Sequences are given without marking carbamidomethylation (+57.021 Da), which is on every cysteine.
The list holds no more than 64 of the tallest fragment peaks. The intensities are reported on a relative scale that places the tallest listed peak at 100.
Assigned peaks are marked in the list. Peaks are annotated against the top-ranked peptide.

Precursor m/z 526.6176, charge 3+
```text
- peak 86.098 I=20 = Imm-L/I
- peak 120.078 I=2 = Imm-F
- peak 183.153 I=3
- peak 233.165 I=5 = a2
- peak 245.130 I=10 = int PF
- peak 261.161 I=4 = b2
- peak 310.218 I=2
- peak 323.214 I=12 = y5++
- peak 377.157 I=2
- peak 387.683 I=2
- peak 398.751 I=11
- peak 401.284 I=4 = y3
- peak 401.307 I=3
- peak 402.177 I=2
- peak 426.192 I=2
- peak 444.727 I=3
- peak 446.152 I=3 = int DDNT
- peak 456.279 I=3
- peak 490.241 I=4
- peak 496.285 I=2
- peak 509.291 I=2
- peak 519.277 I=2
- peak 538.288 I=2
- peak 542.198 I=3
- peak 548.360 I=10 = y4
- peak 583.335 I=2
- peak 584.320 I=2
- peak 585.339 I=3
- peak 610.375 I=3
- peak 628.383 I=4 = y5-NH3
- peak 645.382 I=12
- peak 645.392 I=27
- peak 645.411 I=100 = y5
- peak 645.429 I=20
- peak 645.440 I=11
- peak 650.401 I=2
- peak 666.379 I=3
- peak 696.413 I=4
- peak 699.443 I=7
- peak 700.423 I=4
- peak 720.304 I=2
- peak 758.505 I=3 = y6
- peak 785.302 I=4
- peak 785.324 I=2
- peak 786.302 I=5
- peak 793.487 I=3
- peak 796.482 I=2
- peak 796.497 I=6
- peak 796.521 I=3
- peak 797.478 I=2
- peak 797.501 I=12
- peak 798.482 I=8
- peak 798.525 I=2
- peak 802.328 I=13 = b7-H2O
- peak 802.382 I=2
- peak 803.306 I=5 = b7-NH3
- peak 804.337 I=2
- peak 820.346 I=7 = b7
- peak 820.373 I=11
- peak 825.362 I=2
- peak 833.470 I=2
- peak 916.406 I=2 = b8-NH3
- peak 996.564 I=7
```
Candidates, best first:
#1 LFNDDNTIPFIIR (0.90)
Modified residues: none
Elemental formula: C73H112N18O21
Calculated mass: 1576.8249 Da
Error: +3.8 ppm
Cleavages seen: 5 of 12
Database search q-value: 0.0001
Protein match: S1 RNA-binding domain-containing protein 1 (SRBD1, Q8N5C6)
Residues: 235-247
Measured neutral mass: 1576.831 Da
Order not shown by the fragments: L1-F2, N3-T7, I11-R13

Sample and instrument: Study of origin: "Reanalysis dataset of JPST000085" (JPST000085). Sample organism: Homo sapiens. Conditions of this sample: strain: 585A1 induced pluripotent stem cell line; material: cells. Cleavage enzyme: trypsin. The mass spectrometer used for acquisition was TripleTOF 5600.